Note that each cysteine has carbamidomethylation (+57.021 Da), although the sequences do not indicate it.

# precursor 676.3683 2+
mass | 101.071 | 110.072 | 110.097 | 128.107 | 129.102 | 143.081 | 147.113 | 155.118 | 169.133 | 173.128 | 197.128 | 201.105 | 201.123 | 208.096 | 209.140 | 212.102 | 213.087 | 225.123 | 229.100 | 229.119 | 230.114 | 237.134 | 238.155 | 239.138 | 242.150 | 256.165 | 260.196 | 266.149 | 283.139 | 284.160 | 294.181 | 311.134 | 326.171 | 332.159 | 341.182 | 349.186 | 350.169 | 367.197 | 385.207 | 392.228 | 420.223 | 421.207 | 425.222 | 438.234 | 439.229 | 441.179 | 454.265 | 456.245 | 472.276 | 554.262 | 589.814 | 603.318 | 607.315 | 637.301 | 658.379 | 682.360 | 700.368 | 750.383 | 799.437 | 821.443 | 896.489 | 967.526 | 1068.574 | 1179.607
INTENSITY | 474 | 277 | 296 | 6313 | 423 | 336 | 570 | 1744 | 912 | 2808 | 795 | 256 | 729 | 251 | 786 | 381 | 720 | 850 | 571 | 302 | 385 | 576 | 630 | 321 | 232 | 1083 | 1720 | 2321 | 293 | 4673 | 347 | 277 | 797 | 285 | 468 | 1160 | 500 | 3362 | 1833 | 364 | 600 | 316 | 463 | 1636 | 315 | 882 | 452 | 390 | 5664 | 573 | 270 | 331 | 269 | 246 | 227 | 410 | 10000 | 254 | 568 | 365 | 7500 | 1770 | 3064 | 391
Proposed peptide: (+42.01)-LQTAPVPMPDLK [90%]
Modified residues: acetylation on the N-terminus | Calculated mass: 1350.7217 Da | Error: +0.2 ppm | Cleavages seen: 9 of 11 | Species: Homo sapiens | Stretches of unproven order: L1-Q2, P9-D10
Matched peaks:
ion	m/z
y1+	147.113
y2+	260.196
y4+	472.276
y5+	603.318
y6+	700.368
y7+	799.437
y8+	896.489
y9+	967.526
y10+	1068.574
b2+	284.160
b3+	385.207
b4+	456.245
y1-H2O+	129.102
y4-H2O+	454.265
y6-H2O+	682.360
y11-NH3+	1179.607
y11-H2O++	589.814
b2-H2O+	266.149
b3-H2O+	367.197
b4-H2O+	438.234
a1+	128.107
a2+	256.165
int. PV-CO	169.133
int. PV	197.128
int. PM-CO	201.105
int. DL-CO	201.123
int. QT-H2O	212.102
int. PD	213.087
int. PM	229.100
int. DL	229.119
int. QT	230.114
int. PVP	294.181
int. PDL	326.171
int. PVPM	425.222
int. PMPD	441.179
int. PMPDL	554.262
int. PVPMPD	637.301
imm Q	101.071

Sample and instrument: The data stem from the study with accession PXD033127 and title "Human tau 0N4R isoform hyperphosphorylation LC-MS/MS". The sample analysed here came from Homo sapiens. The sample: material: recombinant tau 0N4R protein; genotype: wild type tau; treatment: PKA then SAPK4 phosphorylation. Digestion enzyme: trypsin. Source instrument: Q Exactive.